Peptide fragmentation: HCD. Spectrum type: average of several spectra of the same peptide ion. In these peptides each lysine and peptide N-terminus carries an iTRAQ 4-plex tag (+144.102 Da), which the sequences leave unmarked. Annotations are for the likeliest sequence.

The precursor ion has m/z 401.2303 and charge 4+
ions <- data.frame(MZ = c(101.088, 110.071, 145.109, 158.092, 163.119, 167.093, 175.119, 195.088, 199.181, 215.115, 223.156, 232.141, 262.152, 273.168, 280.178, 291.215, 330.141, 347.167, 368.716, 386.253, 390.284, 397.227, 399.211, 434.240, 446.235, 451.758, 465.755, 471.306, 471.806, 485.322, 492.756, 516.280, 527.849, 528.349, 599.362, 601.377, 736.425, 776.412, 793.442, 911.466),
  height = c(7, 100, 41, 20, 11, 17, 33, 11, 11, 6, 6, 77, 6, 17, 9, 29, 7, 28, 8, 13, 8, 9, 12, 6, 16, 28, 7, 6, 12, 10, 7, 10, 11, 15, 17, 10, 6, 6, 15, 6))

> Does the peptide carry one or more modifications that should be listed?
Yes, the peptide carries deamidation on N11.

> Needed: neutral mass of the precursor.
The calculation (m/z − 1.00728) × 4 returns 1600.892 Da.

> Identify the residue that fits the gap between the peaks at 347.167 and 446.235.
Difference 99.068, in line with valine (V) (residue mass 99.068).

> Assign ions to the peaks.
175.119 [y1]; 232.141 [y2]; 347.167 [y3]; 446.235 [y4]; 273.168 [b1]; 386.253 [b2]; 485.322 [b3]; 599.362 [b4]; 736.425 [b5]; 368.716 [b5 2+]; 793.442 [b6]; 397.227 [b6 2+]; 465.755 [b7 2+]; 158.092 [y1-NH3]; 215.115 [y2-NH3]; 330.141 [y3-NH3]; 776.412 [b6-NH3]; 167.093 [int HG-CO]; 195.088 [int HG]; 110.071 [immonium H]; 145.109 [intact tag]

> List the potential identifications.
{"QLVNHGHILVN[Deamidated]GR": 0.99}

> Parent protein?
Small ribosomal subunit protein uS4c (rps4, P56799), residues 109 to 121.

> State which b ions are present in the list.
b1, b2, b3, b4, b5, b6 and b7.

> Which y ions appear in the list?
y1, y2, y3 and y4.

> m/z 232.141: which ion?
At m/z 232.141: y2, corresponding to the last 2 residues (GR), charge 1+.